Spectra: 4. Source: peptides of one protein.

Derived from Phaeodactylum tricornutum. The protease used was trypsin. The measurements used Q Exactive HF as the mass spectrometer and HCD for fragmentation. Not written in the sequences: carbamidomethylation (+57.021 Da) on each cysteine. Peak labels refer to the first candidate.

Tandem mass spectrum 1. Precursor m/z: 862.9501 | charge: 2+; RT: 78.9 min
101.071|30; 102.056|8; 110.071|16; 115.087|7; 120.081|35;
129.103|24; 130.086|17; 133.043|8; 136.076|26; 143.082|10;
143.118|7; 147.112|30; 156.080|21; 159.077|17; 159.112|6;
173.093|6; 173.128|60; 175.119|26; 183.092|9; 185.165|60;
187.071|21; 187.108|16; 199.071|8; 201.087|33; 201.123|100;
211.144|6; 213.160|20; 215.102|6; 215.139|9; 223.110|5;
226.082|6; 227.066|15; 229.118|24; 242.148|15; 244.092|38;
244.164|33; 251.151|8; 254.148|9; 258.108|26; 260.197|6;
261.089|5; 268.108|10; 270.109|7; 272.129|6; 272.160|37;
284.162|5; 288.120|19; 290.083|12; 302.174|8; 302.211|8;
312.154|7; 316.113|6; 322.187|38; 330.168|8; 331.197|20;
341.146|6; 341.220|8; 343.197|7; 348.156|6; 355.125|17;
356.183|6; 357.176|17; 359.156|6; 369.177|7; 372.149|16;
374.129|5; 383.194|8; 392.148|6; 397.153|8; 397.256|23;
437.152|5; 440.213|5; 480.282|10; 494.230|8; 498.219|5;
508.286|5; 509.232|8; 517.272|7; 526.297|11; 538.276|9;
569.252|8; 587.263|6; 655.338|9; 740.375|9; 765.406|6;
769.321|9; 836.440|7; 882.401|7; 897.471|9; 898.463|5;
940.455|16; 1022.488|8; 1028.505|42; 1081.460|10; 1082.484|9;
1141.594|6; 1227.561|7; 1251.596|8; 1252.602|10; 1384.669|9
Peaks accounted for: 147.112 y1 +K | 260.197 y2 +I | 397.256 y3 +H | 526.297 y4 +E | 655.338 y5 +E | 897.471 y7 +EL | 1028.505 y8 +M | 1141.594 y9 +I | 1384.669 y11 +DQ | 213.160 b2 +VI | 341.220 b3 +Q | 129.103 y1-H2O | 130.086 y1-NH3 | 508.286 y4-H2O | 940.455 b8-NH3 | 185.165 a2 | 357.176 int IQD | 372.149 int QDQ | 509.232 int LEEH | 101.071 Imm-Q | 102.056 Imm-E | 110.071 Imm-H
Putative peptide: VIQDQIMELEEHIK
Match probability: 0.99

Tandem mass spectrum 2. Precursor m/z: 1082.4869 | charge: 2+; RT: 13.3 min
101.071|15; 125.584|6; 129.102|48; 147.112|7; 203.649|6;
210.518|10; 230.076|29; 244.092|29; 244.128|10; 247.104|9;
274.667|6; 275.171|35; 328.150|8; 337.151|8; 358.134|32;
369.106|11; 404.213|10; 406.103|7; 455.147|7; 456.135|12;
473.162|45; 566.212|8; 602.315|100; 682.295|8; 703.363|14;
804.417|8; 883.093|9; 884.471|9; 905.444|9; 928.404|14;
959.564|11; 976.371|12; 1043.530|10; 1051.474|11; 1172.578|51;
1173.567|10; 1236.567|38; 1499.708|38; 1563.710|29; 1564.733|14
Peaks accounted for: 147.112 y1 +K | 275.171 y3 +GA | 404.213 y4 +E | 602.315 y6 +PT | 703.363 y7 +T | 804.417 y8 +T | 905.444 y9 +T | 1236.567 y12 +PM[Oxidation]S | 1563.710 y15 +PTE | 230.076 b2 +ND | 358.134 b3 +Q | 473.162 b4 +D | 928.404 b8 | 129.102 y1-H2O | 1172.578 y12-CH4SO | 455.147 b4-H2O | 456.135 b4-NH3 | 244.092 int DQ | 244.128 int DK | 328.150 int PTE | 101.071 Imm-Q
Putative peptide: NDQDKPTEPM[Oxidation]STTTPTEGAK
Match probability: 0.99

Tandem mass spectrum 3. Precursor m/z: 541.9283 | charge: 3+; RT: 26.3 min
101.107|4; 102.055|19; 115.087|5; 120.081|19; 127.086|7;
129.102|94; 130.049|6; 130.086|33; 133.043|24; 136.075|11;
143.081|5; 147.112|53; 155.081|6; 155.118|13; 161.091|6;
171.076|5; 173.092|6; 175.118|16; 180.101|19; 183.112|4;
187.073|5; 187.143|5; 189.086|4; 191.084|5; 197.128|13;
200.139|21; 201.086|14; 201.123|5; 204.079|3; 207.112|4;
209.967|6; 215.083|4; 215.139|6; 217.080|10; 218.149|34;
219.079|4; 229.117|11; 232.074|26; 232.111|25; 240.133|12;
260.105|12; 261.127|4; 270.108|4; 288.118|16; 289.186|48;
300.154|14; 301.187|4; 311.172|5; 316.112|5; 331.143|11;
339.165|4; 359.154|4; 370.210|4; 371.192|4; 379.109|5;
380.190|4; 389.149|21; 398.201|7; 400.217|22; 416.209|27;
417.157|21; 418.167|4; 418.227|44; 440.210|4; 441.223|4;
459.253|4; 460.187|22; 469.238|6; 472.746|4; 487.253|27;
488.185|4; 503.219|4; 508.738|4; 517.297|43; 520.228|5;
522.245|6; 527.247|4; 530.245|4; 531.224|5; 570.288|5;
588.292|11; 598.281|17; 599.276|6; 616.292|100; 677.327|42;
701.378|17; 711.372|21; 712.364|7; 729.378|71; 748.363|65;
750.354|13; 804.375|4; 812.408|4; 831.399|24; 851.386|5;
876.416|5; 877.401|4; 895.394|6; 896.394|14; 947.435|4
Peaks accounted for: 147.112 y1 +K | 218.149 y2 +A | 289.186 y3 +A | 418.227 y4 +E | 517.297 y5 +V | 677.327 y6 +C | 339.165 y6++ | 748.363 y7 +A | 895.394 y8 +M[Oxidation] | 200.139 b2 +KA | 301.187 b3 +T | 416.209 b4 +D | 487.253 b5 +A | 616.292 b6 +E | 729.378 b7 +L | 876.416 b8 +M[Oxidation] | 947.435 b9 +A | 129.102 y1-H2O | 130.086 y1-NH3 | 201.123 y2-NH3 | 400.217 y4-H2O | 831.399 y8-CH4SO | 877.401 y8-H2O | 183.112 b2-NH3 | 398.201 b4-H2O | 469.238 b5-H2O | 598.281 b6-H2O | 599.276 b6-NH3 | 711.372 b7-H2O | 812.408 b8-CH4SO | 101.107 a1 | 459.253 a5 | 701.378 a7 | 115.087 int AA-CO | 143.081 int AA | 155.081 int AT-H2O | 173.092 int AT | 187.073 int DA | 189.086 int TD-CO | 191.084 int M[Oxidation]A-CO | 201.086 int AE | 204.079 int AC-CO | 217.080 int TD | 219.079 int M[Oxidation]A | 229.117 int VE | 232.074 int AC | 232.111 int CV-CO | 260.105 int CV | 261.127 int LM[Oxidation] | 270.108 int ATD-H2O | 288.118 int ATD | 300.154 int VEA | 316.112 int DAE | 331.143 int ACV | 359.154 int ATDA | 371.192 int VEAA | 379.109 int M[Oxidation]AC | 389.149 int CVE | 417.157 int TDAE | 460.187 int ACVE | 102.055 Imm-E | 133.043 Imm-C(cam)
Putative peptide: KATDAELM[Oxidation]ACVEAAK
Match probability: 0.99

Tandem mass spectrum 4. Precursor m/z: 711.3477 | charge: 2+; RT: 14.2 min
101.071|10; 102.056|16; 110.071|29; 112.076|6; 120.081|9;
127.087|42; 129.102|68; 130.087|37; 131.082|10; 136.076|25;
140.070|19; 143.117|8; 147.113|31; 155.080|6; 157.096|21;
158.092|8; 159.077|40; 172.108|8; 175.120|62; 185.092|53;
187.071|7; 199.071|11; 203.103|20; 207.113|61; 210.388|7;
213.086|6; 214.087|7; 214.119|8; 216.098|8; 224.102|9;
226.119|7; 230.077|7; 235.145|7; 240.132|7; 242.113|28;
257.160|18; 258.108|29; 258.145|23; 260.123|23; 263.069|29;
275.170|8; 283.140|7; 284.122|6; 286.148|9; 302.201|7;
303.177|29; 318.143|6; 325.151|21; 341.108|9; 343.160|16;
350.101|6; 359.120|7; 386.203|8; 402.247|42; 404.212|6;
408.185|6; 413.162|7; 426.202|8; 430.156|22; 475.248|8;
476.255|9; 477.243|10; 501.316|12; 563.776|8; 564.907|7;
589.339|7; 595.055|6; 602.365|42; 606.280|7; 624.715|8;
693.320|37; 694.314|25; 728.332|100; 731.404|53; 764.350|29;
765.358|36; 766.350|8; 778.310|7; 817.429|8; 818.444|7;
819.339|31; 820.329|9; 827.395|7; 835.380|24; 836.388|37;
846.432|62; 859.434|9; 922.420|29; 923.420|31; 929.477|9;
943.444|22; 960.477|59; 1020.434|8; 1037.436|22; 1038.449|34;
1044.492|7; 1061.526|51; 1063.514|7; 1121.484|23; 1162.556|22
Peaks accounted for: 175.120 y1 +R | 303.177 y2 +Q | 402.247 y3 +V | 501.316 y4 +V | 602.365 y5 +T | 731.404 y6 +E | 846.432 y7 +D | 960.477 y8 +N | 1061.526 y9 +T | 1162.556 y10 +T | 159.077 b2 +TG | 260.123 b3 +T | 820.329 b8 | 1020.434 b10 +TV | 158.092 y1-NH3 | 286.148 y2-NH3 | 943.444 y8-NH3 | 1044.492 y9-NH3 | 242.113 b3-H2O | 343.160 b4-H2O | 131.082 a2 | 341.108 int NDE-H2O | 359.120 int NDE | 101.071 Imm-Q | 102.056 Imm-E
Putative peptide: TGTTTNDETVVQR
Match probability: 0.99

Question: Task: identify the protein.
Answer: Uncharacterized protein (PTTT1_LOCUS3640, A0A8J9X0G5).

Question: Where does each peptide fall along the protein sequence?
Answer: TGTTTNDETVVQR (2-14), KATDAELMACVEAAK (64-78), VIQDQIMELEEHIK (83-96), NDQDKPTEPMSTTTPTEGAK (115-134).

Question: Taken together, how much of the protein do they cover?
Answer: They account for 62 of the protein's 162 residues (38%).